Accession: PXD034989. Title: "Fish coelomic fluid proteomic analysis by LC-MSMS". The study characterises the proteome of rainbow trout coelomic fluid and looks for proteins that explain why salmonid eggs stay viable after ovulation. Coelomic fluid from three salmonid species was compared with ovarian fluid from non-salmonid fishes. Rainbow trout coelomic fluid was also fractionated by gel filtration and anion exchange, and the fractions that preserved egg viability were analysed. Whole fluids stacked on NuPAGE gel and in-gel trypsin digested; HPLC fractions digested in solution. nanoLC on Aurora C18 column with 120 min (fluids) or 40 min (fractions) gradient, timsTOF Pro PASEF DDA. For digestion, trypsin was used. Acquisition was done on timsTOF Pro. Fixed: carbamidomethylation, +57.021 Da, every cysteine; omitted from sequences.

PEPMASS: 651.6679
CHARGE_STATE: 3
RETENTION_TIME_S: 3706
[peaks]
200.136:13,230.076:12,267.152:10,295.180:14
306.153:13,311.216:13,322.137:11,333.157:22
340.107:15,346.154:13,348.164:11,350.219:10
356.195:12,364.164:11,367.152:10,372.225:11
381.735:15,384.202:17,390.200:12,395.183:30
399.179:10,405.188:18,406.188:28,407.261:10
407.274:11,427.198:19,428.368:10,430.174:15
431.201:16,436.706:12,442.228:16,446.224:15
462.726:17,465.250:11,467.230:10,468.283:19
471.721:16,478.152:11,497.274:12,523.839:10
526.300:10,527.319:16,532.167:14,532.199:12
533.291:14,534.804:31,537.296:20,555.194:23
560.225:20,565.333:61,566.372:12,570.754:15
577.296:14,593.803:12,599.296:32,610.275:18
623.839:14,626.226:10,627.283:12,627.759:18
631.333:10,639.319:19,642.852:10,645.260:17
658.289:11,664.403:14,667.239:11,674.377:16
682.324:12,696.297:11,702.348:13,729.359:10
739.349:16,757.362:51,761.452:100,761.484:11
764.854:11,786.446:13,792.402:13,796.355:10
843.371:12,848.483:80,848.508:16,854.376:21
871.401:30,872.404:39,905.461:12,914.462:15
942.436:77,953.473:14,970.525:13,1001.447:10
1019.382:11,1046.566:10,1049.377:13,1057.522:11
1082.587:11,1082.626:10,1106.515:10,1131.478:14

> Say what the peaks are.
{"internal-AYS": 322.137, "y7-H2O^2": 372.225, "b3": 384.202, "y3": 407.261, "b8-H2O^2": 427.198, "b9-H2O^2": 462.726, "internal-PVTGI": 468.283, "b9^2": 471.721, "y9-H2O^2": 497.274, "y10-NH3^2": 533.291, "y5": 565.333, "b5": 599.296, "y6": 664.403, "b6-H2O": 682.324, "b7-H2O": 739.349, "b7": 757.362, "y7": 761.452, "b15-H2O^2": 764.854, "y8": 848.483, "b8-NH3": 854.376, "b8": 871.401, "b9": 942.436, "y10": 1082.587}

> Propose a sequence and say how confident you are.
HVFTNTGNAYSPVTGIFK
Confidence: firm, 99%

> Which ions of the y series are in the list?
y3, y5, y6, y7, y8 and y10.

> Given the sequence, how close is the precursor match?
With a calculated m/z of 651.6670, the error comes to +1.4 ppm.

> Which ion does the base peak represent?
m/z: 761.452 | Ion: y7 | Description: the last 7 residues (PVTGIFK), charge 1+

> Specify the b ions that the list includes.
b3, b5, b7, b8 and b9.